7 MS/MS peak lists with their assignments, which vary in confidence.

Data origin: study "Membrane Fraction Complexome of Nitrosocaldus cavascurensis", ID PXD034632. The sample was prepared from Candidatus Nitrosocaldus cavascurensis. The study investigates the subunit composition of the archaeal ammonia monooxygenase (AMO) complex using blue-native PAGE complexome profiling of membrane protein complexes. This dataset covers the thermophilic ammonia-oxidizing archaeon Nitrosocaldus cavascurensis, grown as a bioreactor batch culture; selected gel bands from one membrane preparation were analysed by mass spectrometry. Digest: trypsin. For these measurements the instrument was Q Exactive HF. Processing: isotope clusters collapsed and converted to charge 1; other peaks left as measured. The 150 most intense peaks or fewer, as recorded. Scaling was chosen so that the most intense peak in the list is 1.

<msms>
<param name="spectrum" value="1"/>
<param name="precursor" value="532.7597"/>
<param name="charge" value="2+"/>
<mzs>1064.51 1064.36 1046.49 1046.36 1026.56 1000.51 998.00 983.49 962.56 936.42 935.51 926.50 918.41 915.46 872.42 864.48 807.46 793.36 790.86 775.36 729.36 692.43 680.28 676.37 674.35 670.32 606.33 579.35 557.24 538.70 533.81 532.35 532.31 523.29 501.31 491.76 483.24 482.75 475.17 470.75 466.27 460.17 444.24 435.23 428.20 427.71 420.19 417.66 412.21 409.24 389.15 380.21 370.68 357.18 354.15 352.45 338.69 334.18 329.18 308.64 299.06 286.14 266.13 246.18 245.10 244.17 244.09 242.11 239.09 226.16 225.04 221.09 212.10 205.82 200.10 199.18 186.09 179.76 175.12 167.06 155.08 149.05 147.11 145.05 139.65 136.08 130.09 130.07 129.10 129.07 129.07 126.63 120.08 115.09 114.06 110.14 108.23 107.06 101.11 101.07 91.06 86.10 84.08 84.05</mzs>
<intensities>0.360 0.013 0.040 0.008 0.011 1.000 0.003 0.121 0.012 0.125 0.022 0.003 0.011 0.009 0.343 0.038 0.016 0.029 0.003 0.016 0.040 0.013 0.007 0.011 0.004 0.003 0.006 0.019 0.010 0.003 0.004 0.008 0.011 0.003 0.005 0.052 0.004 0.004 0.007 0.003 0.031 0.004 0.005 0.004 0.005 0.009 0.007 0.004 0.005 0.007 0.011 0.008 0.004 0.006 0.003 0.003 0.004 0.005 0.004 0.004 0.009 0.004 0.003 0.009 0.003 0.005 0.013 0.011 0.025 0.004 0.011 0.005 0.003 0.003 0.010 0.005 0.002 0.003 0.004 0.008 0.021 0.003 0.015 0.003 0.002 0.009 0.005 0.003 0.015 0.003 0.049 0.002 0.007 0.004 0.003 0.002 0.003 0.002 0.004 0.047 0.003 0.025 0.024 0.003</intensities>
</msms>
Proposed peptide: no peptide assigned

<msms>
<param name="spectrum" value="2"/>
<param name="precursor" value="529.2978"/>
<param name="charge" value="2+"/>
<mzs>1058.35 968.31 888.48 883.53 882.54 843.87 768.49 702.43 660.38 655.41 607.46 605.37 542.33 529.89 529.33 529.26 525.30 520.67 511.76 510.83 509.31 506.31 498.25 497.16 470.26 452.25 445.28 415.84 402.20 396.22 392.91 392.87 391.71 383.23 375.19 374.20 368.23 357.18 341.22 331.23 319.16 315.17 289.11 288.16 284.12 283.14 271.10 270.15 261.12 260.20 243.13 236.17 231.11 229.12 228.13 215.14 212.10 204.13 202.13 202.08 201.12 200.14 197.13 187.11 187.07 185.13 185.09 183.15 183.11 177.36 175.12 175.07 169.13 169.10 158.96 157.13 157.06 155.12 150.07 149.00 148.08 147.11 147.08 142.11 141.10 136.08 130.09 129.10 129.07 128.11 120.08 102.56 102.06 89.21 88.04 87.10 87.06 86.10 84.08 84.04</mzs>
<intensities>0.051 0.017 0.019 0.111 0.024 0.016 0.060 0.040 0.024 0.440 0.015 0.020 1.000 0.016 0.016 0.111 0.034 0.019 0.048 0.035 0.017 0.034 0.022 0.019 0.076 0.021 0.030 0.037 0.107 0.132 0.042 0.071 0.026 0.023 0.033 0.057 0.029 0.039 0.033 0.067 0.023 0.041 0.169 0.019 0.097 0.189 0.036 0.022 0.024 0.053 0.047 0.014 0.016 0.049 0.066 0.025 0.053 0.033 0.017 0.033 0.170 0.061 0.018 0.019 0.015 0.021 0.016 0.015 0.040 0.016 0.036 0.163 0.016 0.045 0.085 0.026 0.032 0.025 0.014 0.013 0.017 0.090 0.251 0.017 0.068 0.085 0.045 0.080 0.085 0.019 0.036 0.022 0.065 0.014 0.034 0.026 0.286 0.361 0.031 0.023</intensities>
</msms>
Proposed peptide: not identified

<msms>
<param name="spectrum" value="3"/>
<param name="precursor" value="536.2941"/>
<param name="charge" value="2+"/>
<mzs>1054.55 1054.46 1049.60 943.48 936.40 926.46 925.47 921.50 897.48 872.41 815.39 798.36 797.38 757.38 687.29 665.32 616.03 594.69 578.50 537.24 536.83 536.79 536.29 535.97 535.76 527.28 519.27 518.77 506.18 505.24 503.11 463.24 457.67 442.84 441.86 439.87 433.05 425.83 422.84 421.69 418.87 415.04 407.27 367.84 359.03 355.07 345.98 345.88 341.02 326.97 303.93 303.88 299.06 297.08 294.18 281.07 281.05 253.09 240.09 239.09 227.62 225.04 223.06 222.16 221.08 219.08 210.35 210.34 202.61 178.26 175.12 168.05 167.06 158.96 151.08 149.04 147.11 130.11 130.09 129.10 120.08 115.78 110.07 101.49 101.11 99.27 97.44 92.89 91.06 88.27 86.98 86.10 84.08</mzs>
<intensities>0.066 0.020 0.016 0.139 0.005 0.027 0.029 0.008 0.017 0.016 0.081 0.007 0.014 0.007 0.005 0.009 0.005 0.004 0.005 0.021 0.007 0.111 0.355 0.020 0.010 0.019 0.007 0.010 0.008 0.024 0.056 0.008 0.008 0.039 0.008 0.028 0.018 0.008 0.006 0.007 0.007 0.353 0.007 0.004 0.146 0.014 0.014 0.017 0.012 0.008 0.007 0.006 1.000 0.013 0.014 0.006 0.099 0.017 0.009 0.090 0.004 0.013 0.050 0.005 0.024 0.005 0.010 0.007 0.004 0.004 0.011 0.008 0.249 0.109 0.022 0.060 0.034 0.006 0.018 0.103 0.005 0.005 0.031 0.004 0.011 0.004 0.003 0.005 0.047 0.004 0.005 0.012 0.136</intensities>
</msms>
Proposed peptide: no confident match

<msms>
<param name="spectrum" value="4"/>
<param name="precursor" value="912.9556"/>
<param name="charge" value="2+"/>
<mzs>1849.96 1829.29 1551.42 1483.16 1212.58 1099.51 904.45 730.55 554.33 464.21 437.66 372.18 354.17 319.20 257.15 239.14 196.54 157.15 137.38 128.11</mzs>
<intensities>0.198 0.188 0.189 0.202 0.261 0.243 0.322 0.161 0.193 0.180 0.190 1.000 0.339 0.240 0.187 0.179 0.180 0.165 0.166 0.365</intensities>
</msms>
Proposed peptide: unassigned

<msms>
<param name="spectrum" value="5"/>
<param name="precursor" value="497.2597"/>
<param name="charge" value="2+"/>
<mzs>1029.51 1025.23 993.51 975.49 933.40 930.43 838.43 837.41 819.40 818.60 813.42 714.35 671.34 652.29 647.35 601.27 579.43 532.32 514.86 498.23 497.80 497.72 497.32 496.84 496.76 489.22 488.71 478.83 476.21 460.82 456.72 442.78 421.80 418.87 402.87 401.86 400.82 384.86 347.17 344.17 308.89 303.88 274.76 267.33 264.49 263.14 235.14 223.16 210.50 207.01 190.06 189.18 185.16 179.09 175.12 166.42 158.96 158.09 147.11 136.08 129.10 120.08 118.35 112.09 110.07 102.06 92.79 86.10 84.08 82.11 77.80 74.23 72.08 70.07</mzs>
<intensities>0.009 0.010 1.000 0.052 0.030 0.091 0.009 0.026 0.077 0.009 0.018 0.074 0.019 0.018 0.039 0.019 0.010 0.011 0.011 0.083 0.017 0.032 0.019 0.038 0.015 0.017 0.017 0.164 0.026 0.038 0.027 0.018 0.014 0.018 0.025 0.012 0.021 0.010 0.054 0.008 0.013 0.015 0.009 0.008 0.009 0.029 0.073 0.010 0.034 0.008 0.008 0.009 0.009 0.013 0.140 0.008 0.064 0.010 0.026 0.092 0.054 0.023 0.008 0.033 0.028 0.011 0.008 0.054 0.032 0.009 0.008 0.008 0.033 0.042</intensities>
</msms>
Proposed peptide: YVIRDGDR
Chance of being right: 0.65
Labelled peaks: V immonium (72.08), L/I immonium (86.10), R-NH3 immonium (112.09), Y immonium (136.08), y1-NH3 (158.09), y1 (175.12), a2 (235.14), b2 (263.14), b6-NH3++ (344.17), y3 (347.17), b4 (532.32), y5-NH3 (601.27), b5 (647.35), y6-NH3 (714.35), y7-NH3 (813.42), b7 (819.40), p (993.51)

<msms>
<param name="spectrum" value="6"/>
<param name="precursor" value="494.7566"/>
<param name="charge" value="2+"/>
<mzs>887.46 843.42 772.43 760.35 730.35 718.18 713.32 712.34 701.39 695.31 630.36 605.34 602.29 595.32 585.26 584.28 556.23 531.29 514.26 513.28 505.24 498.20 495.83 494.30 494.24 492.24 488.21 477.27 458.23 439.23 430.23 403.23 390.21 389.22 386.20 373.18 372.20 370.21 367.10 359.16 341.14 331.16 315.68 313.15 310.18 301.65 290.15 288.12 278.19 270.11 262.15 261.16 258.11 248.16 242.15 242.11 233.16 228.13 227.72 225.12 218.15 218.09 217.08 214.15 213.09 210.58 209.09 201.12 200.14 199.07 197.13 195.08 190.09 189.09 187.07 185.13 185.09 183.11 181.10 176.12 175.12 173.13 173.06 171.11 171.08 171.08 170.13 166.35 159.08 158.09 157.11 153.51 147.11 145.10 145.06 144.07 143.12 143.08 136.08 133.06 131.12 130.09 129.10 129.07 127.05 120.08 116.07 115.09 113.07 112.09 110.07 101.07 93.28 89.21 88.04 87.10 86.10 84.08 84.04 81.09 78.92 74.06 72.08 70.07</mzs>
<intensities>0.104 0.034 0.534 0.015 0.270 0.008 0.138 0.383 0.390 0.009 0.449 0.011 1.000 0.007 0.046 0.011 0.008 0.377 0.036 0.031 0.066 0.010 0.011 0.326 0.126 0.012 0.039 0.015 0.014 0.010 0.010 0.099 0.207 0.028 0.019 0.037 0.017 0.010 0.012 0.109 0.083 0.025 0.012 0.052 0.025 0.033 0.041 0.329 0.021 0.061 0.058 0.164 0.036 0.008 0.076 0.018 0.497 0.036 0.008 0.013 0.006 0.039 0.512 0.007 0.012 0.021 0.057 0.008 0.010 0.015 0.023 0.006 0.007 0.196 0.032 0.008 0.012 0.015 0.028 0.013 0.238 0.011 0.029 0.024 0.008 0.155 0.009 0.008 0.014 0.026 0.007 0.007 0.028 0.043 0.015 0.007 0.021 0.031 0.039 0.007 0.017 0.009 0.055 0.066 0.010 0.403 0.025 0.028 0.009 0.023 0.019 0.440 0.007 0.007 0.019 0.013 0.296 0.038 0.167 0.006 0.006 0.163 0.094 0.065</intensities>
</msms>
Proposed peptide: no reliable match

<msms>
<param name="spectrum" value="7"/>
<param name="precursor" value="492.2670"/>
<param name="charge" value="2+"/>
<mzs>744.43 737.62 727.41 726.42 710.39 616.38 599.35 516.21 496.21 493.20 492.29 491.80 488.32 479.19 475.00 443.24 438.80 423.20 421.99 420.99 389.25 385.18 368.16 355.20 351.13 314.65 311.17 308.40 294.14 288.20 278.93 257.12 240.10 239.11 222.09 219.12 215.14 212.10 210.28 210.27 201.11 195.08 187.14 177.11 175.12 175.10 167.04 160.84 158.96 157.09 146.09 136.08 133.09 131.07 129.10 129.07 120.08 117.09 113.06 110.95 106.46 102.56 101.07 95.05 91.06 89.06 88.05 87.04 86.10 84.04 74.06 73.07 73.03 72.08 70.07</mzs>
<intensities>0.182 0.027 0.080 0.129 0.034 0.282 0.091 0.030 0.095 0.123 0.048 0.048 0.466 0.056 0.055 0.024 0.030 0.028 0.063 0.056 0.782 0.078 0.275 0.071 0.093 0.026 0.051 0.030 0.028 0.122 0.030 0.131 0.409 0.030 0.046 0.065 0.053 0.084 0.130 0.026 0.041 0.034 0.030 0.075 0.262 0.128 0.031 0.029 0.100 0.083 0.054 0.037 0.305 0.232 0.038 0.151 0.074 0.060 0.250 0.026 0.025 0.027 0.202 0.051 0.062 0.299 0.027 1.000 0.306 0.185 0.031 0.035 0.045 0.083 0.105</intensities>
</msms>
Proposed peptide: no confident match